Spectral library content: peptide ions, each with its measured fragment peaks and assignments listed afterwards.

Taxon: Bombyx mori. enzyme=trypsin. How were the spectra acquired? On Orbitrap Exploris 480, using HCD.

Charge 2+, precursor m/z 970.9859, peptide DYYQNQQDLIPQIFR
(660.3873) 100 (y5); (1001.5845) 13 (y8); (1129.6476) 12 (y9); (251.1040) 12 (a2)
(175.1201) 12 (y1); (279.0993) 12 (b2); (773.4728) 11 (y6); (1371.7491) 11 (y11)
(886.5607) 10 (y7); (292.1313) 9 (internal YQ); (322.1897) 9 (y2); (1257.7007) 7 (y10)
(254.1517) 6; (643.3630) 5 (y5-NH3); (243.1098) 5 (internal QN); (155.0825) 5
(181.0981) 5; (339.2058) 4 (internal IPQ); (442.1627) 4 (b3); (226.1196) 4 (internal PQ)
(435.2756) 3 (y3); (486.1952) 3 (internal NQQD); (371.1697) 3 (internal QNQ); (684.2628) 3 (b5)
(795.2943) 3 (b6-NH3); (597.2266) 3; (812.3223) 3 (b6); (1240.6888) 3 (y10-NH3)
(354.1411) 3; (1482.7784) 3 (y12-NH3); (1354.7241) 3 (y11-NH3); (1499.8102) 3 (y12)
(159.0923) 2; (953.4725) 2; (199.1822) 2; (406.1744) 2 (internal YQN)
(1112.6177) 2 (y9-NH3); (469.1678) 2; (1362.6084) 2 (b11-NH3 iso1); (1361.6141) 2 (b11-NH3)
Assignment confidence: confident

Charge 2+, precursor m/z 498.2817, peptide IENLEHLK
(215.1405) 100 (a2); (696.3879) 95; (136.0767) 92; (129.1032) 88 (y1-H2O)
(110.0721) 66 (immonium H); (753.4371) 61 (y6); (147.1138) 59 (y1); (882.4744) 57 (y7)
(175.1203) 54; (244.1673) 52; (120.0816) 47; (478.2819) 46
(197.1298) 46; (185.0929) 43; (755.3027) 40; (284.1262) 40
(130.0872) 38 (y1-NH3); (235.1209) 38; (243.1357) 35 (b2); (133.0439) 35
(466.2354) 33; (549.3207) 33; (203.0674) 31; (567.2578) 28
(232.1423) 28; (397.2589) 27 (y3); (453.2275) 27; (175.0727) 26
(319.1635) 20; (159.0935) 19; (129.0667) 19; (754.4509) 18
(476.2392) 18; (795.4623) 18; (595.2808) 18; (494.2392) 17 (internal NLEH)
(736.3777) 17; (217.0831) 16; (526.3054) 16 (y4); (290.0816) 16
Assignment confidence: confident

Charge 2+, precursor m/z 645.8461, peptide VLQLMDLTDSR
(432.2482) 100; (975.5043) 92; (157.0981) 89; (185.0933) 83
(828.4341) 61; (298.1788) 43; (183.1505) 42; (136.0765) 37
(1088.5881) 35; (175.1202) 32 (y1); (233.1663) 31; (211.1457) 28
(503.2867) 28; (629.3463) 20; (837.3829) 20 (y7); (185.1660) 20 (a2)
(950.4682) 20 (y8); (262.1519) 20 (y2); (147.1138) 20; (811.4085) 19
(159.0927) 18; (234.1465) 18; (280.1679) 16; (397.1920) 16
(414.2378) 15; (706.3431) 14 (y6); (261.1608) 12; (1078.5233) 11 (y9)
(326.1552) 11; (591.3154) 10 (y5); (325.1912) 10; (417.2527) 10
(341.2208) 10 (b3); (593.3254) 10; (213.1614) 9 (b2); (445.2402) 9
(322.1898) 9; (242.1522) 8; (226.1205) 8; (628.3479) 8
Assignment confidence: confident

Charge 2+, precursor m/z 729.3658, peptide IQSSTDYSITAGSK
(1216.5789) 100 (y12); (242.1517) 68 (b2); (463.2549) 47 (y5); (225.1250) 34 (b2-NH3)
(826.4367) 32 (y8); (663.3726) 31 (y7); (1129.5479) 25 (y11); (941.4645) 24 (y9)
(362.2067) 23 (y4); (1042.5149) 19 (y10); (291.1686) 19 (y3); (663.8175) 14 (y13-H2O++)
(576.3398) 14 (y6); (1198.5618) 14 (y12-H2O); (175.1205) 14; (208.0979) 13
(329.1848) 12 (b3); (216.0994) 11 (internal QS); (1327.6105) 11 (y13-NH3); (185.1660) 9
(664.3412) 9; (222.0893) 9; (198.0887) 7 (internal QS-H2O); (937.3900) 7
(205.0981) 7; (171.0776) 7; (214.1562) 7 (a2); (484.1712) 6
(234.1471) 6 (y2); (420.2492) 6; (711.4098) 6; (321.1581) 6
(391.1465) 6 (internal SSTD); (565.3417) 6; (519.3151) 6; (1180.5543) 5
(211.1453) 5; (761.3536) 5; (183.0568) 5; (197.1299) 5
Assignment confidence: confident

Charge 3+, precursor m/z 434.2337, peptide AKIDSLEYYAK
(136.0766) 100 (immonium Y); (218.1515) 41 (y2); (147.1139) 36 (y1); (768.3730) 31
(381.2163) 27 (y3); (544.2808) 25 (y4); (673.3220) 18 (y5); (200.1408) 17 (b2)
(515.2859) 17 (b5); (299.1414) 15 (internal YY-CO); (175.1205) 12; (655.3129) 12 (y5-H2O)
(293.1153) 11 (internal EY); (265.1203) 10 (internal EY-CO); (472.2421) 9; (327.1361) 8 (internal YY)
(497.2707) 8 (b5-H2O); (316.1524) 6 (internal IDS); (207.1141) 5; (247.1087) 5
(438.1685) 5 (internal EYY-H2O); (628.3734) 5 (b6); (454.2304) 5; (173.1293) 5
(639.3311) 4; (201.1248) 4 (y2-NH3); (298.1429) 4 (internal IDS-H2O); (229.1178) 4 (internal ID)
(300.6924) 4; (428.2514) 4 (b4); (171.1139) 4; (257.6555) 4
(456.1793) 4 (internal EYY); (314.1372) 4; (313.2274) 4 (b3); (444.2489) 4 (internal KIDS)
(362.1577) 4; (169.1347) 4; (251.1781) 4; (402.2040) 4
Assignment confidence: confident